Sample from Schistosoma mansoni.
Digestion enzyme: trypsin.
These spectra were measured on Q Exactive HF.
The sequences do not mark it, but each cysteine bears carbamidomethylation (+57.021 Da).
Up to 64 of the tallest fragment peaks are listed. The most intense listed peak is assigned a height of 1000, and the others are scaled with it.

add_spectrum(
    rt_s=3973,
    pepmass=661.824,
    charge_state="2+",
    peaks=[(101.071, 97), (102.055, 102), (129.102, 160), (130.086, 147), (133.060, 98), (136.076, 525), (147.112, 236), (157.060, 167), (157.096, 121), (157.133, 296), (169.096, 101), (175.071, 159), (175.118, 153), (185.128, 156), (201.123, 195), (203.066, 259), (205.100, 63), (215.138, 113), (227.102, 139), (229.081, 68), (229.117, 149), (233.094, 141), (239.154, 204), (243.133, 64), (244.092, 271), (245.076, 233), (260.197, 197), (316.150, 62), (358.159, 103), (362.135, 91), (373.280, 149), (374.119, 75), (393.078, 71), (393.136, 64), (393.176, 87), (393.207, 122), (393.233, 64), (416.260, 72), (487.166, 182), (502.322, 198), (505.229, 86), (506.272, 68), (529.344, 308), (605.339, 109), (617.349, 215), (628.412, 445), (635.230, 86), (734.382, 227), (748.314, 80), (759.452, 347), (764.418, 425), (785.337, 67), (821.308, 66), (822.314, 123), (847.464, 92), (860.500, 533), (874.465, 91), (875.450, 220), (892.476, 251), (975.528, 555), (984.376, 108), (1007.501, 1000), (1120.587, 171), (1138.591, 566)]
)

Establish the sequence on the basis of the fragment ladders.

Neutral mass 1321.633 Da (precursor m/z 661.824, 2+).

Starting from water plus a proton (19.018), the y series reads from the C-terminus:
y1 147.112: +128.094 = K
y2 260.197: +113.085 = L/I
y3 373.280: +113.083 = L/I
y4 502.322: +129.042 = E
y5 617.349: +115.027 = D
y6 764.418: +147.069 = F
y7 892.476: +128.058 = Q
y8 1007.501: +115.025 = D
y9 1120.587: +113.086 = L/I
From: last y ion; to: whole peptide (MH+); difference: 202.05 = a gap (could be D + S, in either order)

b series, reading in from the N-terminus, initial value a proton (1.007):
b2 203.066: +202.059 = a gap (could be A + M, or D + S, in either order)
b3 316.150: +113.084 = L/I

That gives {202.059}LDQFDELLK; these steps do not settle the rest. L is written for L/I.

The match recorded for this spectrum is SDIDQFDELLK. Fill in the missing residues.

SD accounts for the 202.059 gap (calc. 202.059).
Whole peptide: calculated 1321.640 Da, measured 1321.633.

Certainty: near certain, 99%
Fragment assignments:
imm Q 101.071
imm E 102.055
y1-H2O 129.102
y1-NH3 130.086
y1 147.112
a2 175.071
b2 203.066
y2 260.197
b3 316.150
internal-DEL 358.159
y3 373.280
y4 502.322
internal-FDEL 505.229
y5 617.349
y6 764.418
y7-H2O 874.465
y7-NH3 875.450
y7 892.476
y8 1007.501
y9 1120.587
Likely also present: ALYDTMVIAGLR (2+), giving y1 175.118, b2 185.128, y4 416.260, y5 529.344, y6 628.412, y7 759.452, y8 860.500, y9 975.528, y10 1138.591